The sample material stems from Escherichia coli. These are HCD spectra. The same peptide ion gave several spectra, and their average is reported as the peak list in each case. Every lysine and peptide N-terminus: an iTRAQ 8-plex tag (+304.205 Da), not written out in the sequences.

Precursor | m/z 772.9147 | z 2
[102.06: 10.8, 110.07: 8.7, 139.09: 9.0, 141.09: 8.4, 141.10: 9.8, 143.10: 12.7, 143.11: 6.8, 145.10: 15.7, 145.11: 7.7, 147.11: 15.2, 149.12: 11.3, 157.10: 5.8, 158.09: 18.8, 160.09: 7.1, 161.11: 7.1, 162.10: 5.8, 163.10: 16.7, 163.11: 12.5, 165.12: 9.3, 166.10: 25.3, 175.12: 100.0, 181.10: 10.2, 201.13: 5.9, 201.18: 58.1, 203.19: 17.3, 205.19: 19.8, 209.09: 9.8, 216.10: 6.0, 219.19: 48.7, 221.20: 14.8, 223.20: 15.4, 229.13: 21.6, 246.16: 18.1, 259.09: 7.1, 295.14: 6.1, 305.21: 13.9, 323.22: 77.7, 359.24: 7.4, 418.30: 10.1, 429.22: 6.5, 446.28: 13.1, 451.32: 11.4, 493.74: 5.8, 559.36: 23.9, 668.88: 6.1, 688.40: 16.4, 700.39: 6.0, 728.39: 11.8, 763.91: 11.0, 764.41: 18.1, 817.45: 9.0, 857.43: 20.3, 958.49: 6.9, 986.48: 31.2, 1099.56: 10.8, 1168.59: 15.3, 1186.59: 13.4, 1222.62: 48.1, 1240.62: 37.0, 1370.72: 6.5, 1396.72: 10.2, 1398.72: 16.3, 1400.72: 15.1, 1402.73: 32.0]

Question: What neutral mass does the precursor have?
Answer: It is 1543.815 Da, since (m/z − 1.00728) × 2 gives that value.

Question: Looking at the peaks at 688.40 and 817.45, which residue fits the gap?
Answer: Observed 129.05, residue mass 129.04, matched to glutamate (E).

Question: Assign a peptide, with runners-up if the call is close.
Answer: Q[Gln->pyro-Glu]PSQEELSIAR
Probability correct: 99%

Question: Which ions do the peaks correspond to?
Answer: y1 175.12, b6 986.48, y5 559.36, y2-NH3 229.13, b5 857.43, y1-NH3 158.09, y2 246.16, parent-NH3++ 764.41, y6 688.40, b8-H2O 1168.59, intact tag 305.21, b8 1186.59, y4 446.28, b4 728.39, parent-H2O++ 763.91, imm(E) 102.06, b7 1099.56, y7 817.45, y3 359.24, a6 958.49, b10 1370.72, a4 700.39

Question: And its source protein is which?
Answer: NAD(P)H dehydrogenase (quinone) (wrbA, P0A8G6), residues 173 to 183.